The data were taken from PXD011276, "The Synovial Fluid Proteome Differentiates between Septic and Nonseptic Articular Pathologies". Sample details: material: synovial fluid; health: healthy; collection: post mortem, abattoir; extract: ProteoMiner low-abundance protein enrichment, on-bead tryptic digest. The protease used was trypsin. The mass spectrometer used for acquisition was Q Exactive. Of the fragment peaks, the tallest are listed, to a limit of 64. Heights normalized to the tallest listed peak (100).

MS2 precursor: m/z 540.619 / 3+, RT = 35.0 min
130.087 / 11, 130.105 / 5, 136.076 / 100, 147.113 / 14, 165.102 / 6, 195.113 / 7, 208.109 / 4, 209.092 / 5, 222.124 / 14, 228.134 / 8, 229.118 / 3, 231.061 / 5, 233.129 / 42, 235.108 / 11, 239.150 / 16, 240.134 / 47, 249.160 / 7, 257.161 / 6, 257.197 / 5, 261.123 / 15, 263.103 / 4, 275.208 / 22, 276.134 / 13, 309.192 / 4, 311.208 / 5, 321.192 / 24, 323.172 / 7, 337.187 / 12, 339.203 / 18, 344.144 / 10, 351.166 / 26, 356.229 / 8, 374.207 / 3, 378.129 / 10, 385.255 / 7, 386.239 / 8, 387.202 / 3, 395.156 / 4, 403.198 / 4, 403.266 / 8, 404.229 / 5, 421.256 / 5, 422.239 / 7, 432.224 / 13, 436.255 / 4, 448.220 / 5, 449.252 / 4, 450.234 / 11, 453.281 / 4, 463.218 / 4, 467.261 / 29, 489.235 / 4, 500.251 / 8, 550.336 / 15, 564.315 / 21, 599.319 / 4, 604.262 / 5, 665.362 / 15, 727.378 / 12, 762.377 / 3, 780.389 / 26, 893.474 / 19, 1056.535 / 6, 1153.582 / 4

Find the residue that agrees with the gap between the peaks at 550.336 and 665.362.
The gap amounts to 115.026; the matching residue is aspartate (D) at residue mass 115.027.

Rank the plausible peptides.
(pyro)-QKVQPYLDDFQKK [0.99]

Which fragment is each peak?
y1-NH3 = 130.09, immonium Y = 136.08, y1 = 147.11, b2-H2O = 222.12, internal VQ = 228.13, internal LD = 229.12, internal DD = 231.06, internal PY-CO = 233.13, internal DF-CO = 235.11, b2 = 240.13, internal QK = 257.16, y2-H2O = 257.20, internal PY = 261.12, internal DF = 263.10, y2 = 275.21, internal FQ = 276.13, a3 = 311.21, b3-H2O = 321.19, b3 = 339.20, internal LDD = 344.14, internal KVQ = 356.23, internal PYL = 374.21, internal DDF = 378.13, y3-H2O = 385.26, y3-NH3 = 386.24, y3 = 403.27, internal FQK = 404.23, b4-H2O = 449.25, b4-NH3 = 450.23, internal KVQP = 453.28, b4 = 467.26, internal PYLD = 489.24, y4 = 550.34, b5 = 564.32, internal PYLDD = 604.26, y5 = 665.36, b6 = 727.38, y6-H2O = 762.38, y6 = 780.39, y7 = 893.47, y8 = 1056.54, y9 = 1153.58

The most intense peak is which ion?
m/z 136.076 is identified as immonium Y, representing the immonium ion of tyrosine.

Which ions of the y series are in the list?
y1, y2, y3, y4, y5, y6, y7, y8 and y9.

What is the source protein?
Apolipoprotein A-I (APOA1, A0A9L0RR06), residues 118 to 130.